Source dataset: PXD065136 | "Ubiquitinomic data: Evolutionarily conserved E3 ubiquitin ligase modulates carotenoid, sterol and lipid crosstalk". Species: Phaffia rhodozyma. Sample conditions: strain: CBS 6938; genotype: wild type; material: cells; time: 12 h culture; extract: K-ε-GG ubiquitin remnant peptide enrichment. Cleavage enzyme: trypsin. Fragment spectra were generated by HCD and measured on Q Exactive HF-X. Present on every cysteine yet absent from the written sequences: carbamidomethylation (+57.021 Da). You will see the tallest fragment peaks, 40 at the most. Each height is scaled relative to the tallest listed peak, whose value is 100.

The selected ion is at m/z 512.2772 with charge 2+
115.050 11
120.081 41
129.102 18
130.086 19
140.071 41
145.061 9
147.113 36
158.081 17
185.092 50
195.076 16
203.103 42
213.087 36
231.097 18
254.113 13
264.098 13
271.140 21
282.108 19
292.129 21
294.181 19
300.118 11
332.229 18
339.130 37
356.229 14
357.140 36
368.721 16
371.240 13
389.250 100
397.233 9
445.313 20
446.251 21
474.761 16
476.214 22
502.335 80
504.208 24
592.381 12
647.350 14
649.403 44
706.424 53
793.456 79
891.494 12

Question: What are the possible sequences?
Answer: ETSGFIK[+114.0429]K - high

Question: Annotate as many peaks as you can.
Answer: 120.081 = immonium F, 129.102 = y1-H2O, 130.086 = y1-NH3, 145.061 = internal-SG, 147.113 = y1, 203.103 = a2, 213.087 = b2-H2O, 231.097 = b2, 292.129 = internal-SGF, 300.118 = b3-H2O, 356.229 = internal-IK[+114.0429], 357.140 = b4-H2O, 371.240 = y2-H2O, 389.250 = y2, 397.233 = y6²⁺, 502.335 = y3, 504.208 = b5-H2O, 649.403 = y4, 706.424 = y5, 793.456 = y6

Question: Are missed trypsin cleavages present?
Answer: No.